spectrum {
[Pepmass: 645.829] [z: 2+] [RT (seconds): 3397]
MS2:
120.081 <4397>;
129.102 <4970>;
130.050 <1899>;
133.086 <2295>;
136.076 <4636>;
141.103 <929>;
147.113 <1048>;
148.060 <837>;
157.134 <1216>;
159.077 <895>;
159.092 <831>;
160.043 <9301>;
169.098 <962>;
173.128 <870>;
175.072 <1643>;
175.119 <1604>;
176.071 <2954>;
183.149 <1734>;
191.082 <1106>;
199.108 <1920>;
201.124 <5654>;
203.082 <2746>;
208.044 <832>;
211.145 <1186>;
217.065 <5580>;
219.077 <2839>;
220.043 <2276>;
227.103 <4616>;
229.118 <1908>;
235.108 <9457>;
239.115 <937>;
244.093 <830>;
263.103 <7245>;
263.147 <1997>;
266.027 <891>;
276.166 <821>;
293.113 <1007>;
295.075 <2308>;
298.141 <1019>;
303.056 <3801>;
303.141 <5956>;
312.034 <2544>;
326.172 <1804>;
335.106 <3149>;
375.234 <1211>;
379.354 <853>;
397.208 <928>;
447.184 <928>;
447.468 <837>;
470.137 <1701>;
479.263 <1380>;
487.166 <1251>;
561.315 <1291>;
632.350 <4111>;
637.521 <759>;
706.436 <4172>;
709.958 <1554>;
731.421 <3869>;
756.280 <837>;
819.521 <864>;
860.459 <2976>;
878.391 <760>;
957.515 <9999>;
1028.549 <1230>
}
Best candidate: DFAPEVAWVTR - 99%
PTMs: none; Molecular formula: C60H87N15O17; Theoretical neutral mass: 1289.6404 Da; Explained intensity: 34%; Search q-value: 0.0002; Protein: Bifunctional glutamate/proline--tRNA ligase (EPRS1, P07814); Organism: Homo sapiens; Measured neutral mass: 1289.643 Da; Specificity: one end was not made by the enzyme; Order not fixed by the main ion series: D1-F2
Peak identities:
957.515: y8
235.108: a2
263.103: b2
120.081: imm F
632.350: y5
731.421: y6
860.459: y7
326.172: internal-PEV
175.119: y1
479.263: y8²⁺
561.315: y4
1028.549: y9
375.234: y3
298.141: internal-APE
397.208: internal-APEV
159.092: imm W
276.166: y2

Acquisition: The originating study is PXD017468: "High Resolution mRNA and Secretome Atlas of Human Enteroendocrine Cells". Species: Homo sapiens. Experimental condition: material: organoid conditioned medium; treatment: forskolin; dose: 10 µM; time: 24 h secretion after 5 days differentiation; extract: 10 kDa filtrate, endogenous peptides. Digested with trypsin. Instrument: Q Exactive HF (fragmentation by HCD).